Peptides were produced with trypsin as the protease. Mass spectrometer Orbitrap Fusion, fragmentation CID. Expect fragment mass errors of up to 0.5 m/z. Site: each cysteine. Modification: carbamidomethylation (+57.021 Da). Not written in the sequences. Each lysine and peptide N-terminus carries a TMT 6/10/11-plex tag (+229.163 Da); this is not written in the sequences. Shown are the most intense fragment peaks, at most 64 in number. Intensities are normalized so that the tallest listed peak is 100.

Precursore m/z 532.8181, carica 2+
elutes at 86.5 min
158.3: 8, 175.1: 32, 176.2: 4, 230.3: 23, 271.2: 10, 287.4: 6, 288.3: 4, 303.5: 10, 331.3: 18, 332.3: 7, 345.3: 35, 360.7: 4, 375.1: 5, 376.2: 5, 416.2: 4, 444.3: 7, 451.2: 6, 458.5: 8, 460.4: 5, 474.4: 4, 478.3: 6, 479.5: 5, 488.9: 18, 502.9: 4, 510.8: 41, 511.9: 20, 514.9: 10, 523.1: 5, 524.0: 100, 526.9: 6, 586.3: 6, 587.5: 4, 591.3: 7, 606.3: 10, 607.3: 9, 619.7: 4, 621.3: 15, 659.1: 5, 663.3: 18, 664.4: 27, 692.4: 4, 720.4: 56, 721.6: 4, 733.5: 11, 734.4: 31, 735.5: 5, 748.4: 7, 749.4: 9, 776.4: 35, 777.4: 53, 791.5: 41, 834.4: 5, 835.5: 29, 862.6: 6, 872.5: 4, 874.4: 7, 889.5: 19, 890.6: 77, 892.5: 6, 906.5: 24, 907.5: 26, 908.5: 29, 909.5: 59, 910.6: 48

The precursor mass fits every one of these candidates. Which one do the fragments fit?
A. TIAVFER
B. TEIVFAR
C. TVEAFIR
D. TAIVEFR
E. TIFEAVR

Answer: E

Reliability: firm, 99%
Identified fragments: {"175.1": "y1", "345.3": "y3", "474.4": "y4", "621.3": "y5", "734.4": "y6", "331.3": "b1", "444.3": "b2", "591.3": "b3", "720.4": "b4", "791.5": "b5", "890.6": "b6", "872.5": "b6-H2O", "862.6": "a6", "524.0": "p-H2O^2", "721.6": "b4 13C", "735.5": "y6 13C"}